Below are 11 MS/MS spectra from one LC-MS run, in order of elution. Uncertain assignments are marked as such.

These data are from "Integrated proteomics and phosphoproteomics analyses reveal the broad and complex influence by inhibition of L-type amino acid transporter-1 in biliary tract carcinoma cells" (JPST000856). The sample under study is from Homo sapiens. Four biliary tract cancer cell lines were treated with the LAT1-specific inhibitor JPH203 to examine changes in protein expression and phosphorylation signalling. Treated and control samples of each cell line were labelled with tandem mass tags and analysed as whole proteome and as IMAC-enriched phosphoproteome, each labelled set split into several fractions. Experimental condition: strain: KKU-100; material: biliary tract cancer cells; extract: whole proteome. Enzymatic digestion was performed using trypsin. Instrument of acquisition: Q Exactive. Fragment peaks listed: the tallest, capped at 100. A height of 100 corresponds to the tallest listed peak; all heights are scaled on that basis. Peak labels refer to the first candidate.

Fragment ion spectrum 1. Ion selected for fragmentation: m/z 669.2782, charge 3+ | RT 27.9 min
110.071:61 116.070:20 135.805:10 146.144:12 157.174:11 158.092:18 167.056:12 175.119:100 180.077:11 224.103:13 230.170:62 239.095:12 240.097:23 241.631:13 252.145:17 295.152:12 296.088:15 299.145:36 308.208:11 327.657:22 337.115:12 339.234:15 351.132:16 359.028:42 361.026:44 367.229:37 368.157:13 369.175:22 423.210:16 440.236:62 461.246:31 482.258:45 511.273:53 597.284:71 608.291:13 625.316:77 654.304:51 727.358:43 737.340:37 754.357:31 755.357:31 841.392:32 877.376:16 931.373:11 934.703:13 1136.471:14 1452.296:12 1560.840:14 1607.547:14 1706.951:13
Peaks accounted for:
110.071: H immonium
158.092: y1-NH3+
175.119: y1+
230.170: whole tag
241.631: b2++
295.152: y2-NH3+
299.145: b3++
327.657: b4++
339.234: a1+
367.229: b1+
369.175: b5-H2O++
423.210: y4-NH3+
440.236: y4+
482.258: b2+
511.273: y5+
597.284: b3+
608.291: y6-NH3+
625.316: y6+
654.304: b4+
727.358: a5+
737.340: b5-H2O+
754.357: y7+
755.357: b5+
841.392: y8+
ID: (tmt)-HDDGTQS(ph)DSENAGAHR
Probability: 75%
Other possibilities: (tmt)-HDDGT(ph)QSDSENAGAHR [20%]
The site of the modification is ambiguous.
Source protein: Centrosomal protein of 170 kDa (CEP170, Q5SW79) | Taxon: Homo sapiens

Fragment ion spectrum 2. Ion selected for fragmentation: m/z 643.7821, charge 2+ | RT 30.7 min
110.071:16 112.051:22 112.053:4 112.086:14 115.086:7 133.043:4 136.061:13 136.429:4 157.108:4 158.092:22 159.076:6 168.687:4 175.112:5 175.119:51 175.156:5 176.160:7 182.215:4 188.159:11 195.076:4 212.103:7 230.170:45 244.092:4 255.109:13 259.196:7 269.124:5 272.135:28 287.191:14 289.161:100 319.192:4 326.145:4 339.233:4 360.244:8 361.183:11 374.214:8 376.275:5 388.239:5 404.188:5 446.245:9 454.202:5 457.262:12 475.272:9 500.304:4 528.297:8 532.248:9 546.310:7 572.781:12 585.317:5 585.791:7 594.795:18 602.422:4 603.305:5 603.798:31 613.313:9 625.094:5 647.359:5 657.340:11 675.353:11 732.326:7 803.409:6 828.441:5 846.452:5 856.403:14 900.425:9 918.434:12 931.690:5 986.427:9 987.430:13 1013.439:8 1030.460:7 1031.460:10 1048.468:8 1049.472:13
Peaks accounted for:
112.086: R-NH3 immonium
157.108: y1-H2O+
158.092: y1-NH3+
175.119: y1+
230.170: whole tag
259.196: a1+
272.135: y2-NH3+
287.191: b1+
289.161: y2+
360.244: a2+
388.239: b2+
404.188: y3+
457.262: b3-H3PO4+
528.297: b4-H3PO4+
532.248: y4+
594.795: p-H3PO4++
657.340: b5-H3PO4+
732.326: y6+
900.425: b7-H3PO4+
ID: (tmt)-GTS(ph)AEQDNR
Probability: 98%
Precursor mass error: -0.5 ppm | Source protein: Serine/arginine repetitive matrix protein 1 (SRRM1, Q8IYB3) | Taxon: Homo sapiens

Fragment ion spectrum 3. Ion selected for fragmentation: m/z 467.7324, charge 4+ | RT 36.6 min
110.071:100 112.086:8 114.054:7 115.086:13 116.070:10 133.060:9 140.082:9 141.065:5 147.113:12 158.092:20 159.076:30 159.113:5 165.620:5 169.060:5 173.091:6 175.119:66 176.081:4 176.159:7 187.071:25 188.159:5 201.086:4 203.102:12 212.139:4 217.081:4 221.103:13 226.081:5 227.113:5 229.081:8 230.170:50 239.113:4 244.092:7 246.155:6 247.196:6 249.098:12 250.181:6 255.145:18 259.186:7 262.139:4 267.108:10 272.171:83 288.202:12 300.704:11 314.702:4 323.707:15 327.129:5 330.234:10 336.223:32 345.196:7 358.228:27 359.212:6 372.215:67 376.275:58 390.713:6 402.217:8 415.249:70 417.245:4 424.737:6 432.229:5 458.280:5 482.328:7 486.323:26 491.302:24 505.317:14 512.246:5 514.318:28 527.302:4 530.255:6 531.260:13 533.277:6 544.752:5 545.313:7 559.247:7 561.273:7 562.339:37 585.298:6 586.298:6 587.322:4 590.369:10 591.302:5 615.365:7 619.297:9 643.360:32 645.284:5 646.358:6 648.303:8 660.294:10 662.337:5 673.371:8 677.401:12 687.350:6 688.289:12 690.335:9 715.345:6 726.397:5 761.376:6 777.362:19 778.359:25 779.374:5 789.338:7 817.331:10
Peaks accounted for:
110.071: H immonium
112.086: R-NH3 immonium
158.092: y1-NH3+
175.119: y1+
230.170: whole tag
255.145: y2-NH3+
272.171: y2+
330.234: a1+
358.228: b1+
390.713: b5++
415.249: b2+
486.323: a3+
512.246: y4-H2O+
514.318: b3+
530.255: y4+
544.752: y9++
615.365: a4+
643.360: b4+
645.284: y5+
ID: (tmt)-QGVEHEASRDEEPR
Probability: 99%
Precursor mass error: -1.0 ppm | Source protein: Ly6/PLAUR domain-containing protein 3 (LYPD3, O95274) | Taxon: Homo sapiens

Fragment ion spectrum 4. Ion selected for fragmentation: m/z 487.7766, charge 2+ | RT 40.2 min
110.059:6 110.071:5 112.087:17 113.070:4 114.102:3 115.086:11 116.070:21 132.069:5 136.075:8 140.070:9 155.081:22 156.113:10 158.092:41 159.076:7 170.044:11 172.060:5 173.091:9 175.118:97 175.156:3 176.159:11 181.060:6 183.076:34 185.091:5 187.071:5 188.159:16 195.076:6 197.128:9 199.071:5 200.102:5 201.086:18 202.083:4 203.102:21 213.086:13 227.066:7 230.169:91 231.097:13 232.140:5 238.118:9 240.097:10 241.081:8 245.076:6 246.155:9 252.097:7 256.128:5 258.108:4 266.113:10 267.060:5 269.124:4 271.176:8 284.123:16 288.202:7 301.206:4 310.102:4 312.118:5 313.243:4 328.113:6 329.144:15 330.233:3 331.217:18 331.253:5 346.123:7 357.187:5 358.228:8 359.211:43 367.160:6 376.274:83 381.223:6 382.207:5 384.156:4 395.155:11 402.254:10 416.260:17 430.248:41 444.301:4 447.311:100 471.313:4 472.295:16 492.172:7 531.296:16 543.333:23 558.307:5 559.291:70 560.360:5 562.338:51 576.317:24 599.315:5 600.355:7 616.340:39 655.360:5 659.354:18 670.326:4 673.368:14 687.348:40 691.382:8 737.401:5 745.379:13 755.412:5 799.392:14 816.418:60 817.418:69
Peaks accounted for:
112.087: R-NH3 immonium
158.092: y1-NH3+
175.118: y1+
230.169: whole tag
240.097: internal AEG-H2O
258.108: internal AEG
271.176: y2-NH3+
288.202: y2+
329.144: internal AEGA
331.217: a1+
359.211: b1+
402.254: a2+
416.260: y4+
430.248: b2+
531.296: a3+
559.291: b3+
599.315: y6-NH3+
616.340: y6+
659.354: a5+
687.348: b5+
ID: (tmt)-EAEGALR
Probability: 35%

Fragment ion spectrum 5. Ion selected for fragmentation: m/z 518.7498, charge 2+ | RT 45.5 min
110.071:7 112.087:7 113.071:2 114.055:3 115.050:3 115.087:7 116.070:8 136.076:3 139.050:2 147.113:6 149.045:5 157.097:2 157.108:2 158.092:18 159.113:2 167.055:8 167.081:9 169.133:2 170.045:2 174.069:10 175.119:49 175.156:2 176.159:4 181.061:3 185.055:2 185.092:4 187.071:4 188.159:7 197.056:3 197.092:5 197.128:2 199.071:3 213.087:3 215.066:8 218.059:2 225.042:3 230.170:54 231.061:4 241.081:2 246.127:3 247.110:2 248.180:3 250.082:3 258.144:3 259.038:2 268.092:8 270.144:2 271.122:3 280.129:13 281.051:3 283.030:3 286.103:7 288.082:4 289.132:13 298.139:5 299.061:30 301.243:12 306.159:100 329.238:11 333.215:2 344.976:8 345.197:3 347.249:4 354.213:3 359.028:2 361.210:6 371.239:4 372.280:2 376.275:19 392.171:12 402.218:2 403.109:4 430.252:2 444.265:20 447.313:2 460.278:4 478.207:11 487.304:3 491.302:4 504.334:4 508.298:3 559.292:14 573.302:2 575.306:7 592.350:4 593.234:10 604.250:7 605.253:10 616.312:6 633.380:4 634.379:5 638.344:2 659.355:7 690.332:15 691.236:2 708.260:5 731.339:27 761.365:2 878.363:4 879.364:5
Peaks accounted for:
112.087: R-NH3 immonium
157.108: y1-H2O+
158.092: y1-NH3+
175.119: y1+
230.170: whole tag
289.132: y2-NH3+
306.159: y2+
430.252: b2+
616.312: b4+
731.339: b5+
ID: (tmt)-AEDADMR
Probability: 35%

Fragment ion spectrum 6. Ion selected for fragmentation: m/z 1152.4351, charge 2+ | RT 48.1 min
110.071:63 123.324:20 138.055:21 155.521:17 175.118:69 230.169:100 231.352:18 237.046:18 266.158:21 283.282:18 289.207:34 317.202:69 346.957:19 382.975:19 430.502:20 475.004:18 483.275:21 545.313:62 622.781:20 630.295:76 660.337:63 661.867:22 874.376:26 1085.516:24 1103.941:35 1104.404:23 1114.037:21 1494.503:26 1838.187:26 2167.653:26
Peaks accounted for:
110.071: H immonium
175.118: y1+
230.169: whole tag
289.207: a1+
317.202: b1+
545.313: b3+
630.295: y6+
660.337: b4+
874.376: y8+
1104.404: y10+
ID: (tmt)-SLDDS(ph)EEDDDEDSGHSSR
Probability: 90%
Precursor mass error: +0.3 ppm | Source protein: Polycystin-2 (PKD2, Q13563) | Taxon: Homo sapiens

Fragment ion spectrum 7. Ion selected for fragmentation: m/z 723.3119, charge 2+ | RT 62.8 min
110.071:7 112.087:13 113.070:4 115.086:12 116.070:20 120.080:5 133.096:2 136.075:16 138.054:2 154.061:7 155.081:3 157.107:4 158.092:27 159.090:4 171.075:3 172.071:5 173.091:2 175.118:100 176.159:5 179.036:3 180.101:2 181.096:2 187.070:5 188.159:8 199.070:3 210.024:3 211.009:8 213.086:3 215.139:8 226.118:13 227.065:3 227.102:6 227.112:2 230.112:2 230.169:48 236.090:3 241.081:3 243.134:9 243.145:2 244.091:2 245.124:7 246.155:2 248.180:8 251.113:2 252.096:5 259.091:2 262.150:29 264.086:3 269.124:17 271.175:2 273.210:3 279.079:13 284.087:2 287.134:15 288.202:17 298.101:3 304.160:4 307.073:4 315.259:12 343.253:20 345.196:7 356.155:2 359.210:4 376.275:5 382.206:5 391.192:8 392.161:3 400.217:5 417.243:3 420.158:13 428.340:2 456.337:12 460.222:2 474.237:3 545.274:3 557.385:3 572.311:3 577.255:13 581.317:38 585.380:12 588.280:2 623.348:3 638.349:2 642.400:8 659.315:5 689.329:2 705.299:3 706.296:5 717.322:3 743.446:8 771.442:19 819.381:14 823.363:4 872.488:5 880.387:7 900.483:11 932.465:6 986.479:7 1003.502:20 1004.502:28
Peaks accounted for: none
ID: unknown

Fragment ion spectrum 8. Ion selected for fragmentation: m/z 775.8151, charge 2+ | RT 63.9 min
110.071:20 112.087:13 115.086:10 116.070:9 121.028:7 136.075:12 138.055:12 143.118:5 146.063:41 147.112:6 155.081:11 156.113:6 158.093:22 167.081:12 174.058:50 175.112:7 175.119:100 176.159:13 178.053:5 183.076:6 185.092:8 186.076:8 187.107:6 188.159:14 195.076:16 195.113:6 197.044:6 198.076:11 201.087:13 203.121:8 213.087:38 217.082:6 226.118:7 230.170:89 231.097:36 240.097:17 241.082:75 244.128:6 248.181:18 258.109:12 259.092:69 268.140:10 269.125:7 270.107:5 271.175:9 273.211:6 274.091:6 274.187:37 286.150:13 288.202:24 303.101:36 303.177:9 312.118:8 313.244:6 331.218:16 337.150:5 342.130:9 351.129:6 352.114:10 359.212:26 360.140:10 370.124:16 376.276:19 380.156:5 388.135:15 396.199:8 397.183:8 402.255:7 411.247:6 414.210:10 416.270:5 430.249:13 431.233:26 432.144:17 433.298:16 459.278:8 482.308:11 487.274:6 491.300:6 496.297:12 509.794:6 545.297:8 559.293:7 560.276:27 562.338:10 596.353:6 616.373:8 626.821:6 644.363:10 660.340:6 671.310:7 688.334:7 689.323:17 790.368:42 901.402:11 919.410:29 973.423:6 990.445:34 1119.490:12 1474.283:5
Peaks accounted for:
112.087: R-NH3 immonium
146.063: a1+
158.093: y1-NH3+
174.058: b1+
175.119: y1+
286.150: y2-NH3+
303.101: b2+
303.177: y2+
342.130: internal ETE-H2O
360.140: internal ETE
370.124: internal EEE-H2O
388.135: internal EEE
414.210: y3-NH3+
431.233: y3+
432.144: b3+
560.276: y4+
671.310: y5-H2O+
689.323: y5+
790.368: y6+
901.402: y7-H2O+
919.410: y7+
973.423: y8-NH3+
990.445: y8+
1119.490: y9+
ID: (ac)-MEEEAETEEQQR
Probability: 99%
Precursor mass error: -3.0 ppm | Source protein: Centromere protein S (CENPS, Q8N2Z9) | Taxon: Homo sapiens

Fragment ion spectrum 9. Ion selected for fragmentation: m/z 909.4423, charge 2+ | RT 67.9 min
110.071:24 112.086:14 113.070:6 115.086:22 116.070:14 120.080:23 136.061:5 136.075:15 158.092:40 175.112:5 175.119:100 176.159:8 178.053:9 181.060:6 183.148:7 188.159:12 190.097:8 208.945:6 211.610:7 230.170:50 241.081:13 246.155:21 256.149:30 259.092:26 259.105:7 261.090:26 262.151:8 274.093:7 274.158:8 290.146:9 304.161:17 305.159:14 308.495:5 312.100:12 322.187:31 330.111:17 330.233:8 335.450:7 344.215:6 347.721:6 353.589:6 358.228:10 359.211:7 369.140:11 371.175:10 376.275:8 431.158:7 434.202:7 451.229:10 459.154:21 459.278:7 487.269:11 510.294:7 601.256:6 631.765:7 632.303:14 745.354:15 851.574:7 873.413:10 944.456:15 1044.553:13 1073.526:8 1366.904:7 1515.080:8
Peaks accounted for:
112.086: R-NH3 immonium
158.092: y1-NH3+
175.119: y1+
230.170: whole tag
246.155: y2+
330.233: a1+
358.228: b1+
459.278: a2+
487.269: b2+
632.303: y6+
745.354: b4+
873.413: b6+
944.456: b7+
1073.526: y11+
ID: (tmt)-QEEEAGALEAGEEAR
Probability: 80%

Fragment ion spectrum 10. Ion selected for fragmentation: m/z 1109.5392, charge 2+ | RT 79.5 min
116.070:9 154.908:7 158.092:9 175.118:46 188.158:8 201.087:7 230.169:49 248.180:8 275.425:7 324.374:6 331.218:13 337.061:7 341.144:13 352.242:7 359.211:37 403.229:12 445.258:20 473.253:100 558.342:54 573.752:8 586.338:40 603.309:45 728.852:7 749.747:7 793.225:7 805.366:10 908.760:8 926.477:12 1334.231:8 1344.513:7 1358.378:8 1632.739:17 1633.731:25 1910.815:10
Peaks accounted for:
158.092: y1-NH3+
175.118: y1+
201.087: internal AE
230.169: whole tag
331.218: a1+
341.144: internal PEN
359.211: b1+
403.229: y3+
445.258: a2+
473.253: b2+
558.342: a3+
586.338: b3+
603.309: y5+
805.366: y7+
926.477: b6+
1632.739: y15+
1633.731: y15+ M+1
ID: (tmt)-ENLPENVTASESDAEVER
Probability: 90%
Precursor mass error: +1.7 ppm | Source protein: NACHT, LRR and PYD domains-containing protein 2 (NLRP2, Q9NX02) | Taxon: Homo sapiens

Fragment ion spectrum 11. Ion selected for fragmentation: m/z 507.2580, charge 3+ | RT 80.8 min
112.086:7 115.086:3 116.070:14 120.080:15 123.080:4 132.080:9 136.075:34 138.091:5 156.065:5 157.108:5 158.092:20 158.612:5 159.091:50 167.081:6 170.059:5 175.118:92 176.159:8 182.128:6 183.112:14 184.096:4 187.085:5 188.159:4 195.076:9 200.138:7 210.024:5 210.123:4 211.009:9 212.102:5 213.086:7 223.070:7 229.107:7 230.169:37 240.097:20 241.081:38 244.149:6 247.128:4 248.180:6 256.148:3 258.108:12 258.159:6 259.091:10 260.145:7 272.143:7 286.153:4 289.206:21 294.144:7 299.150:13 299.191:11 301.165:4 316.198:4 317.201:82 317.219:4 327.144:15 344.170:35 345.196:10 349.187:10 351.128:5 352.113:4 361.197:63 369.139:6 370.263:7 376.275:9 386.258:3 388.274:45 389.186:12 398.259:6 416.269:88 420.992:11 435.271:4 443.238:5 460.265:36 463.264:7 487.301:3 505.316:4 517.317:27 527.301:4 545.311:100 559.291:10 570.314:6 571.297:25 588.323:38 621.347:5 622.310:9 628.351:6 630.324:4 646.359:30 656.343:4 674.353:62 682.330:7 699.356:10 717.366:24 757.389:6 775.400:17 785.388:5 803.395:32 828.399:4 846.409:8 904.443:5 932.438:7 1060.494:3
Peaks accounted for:
112.086: R-NH3 immonium
157.108: y1-H2O+
158.092: y1-NH3+
159.091: W immonium
175.118: y1+
230.169: whole tag
240.097: internal EQ-H2O
241.081: internal EE-H2O
258.108: internal EQ
259.091: internal EE
286.153: y4-NH3++
289.206: a1+
317.201: b1+
344.170: y2-NH3+
361.197: y2+
388.274: a2+
398.259: b2-H2O+
416.269: b2+
443.238: y3-NH3+
460.265: y3+
517.317: a3+
527.301: b3-H2O+
545.311: b3+
570.314: y4-H2O+
571.297: y4-NH3+
588.323: y4+
646.359: a4+
656.343: b4-H2O+
674.353: b4+
699.356: y5-H2O+
717.366: y5+
775.400: a5+
785.388: b5-H2O+
803.395: b5+
828.399: y6-H2O+
846.409: y6+
904.443: a6+
932.438: b6+
1060.494: b7+
ID: (tmt)-SVEEEEQVWR
Probability: 99%
Precursor mass error: +0.3 ppm | Source protein: Ribosome-binding protein 1 (RRBP1, Q9P2E9) | Taxon: Homo sapiens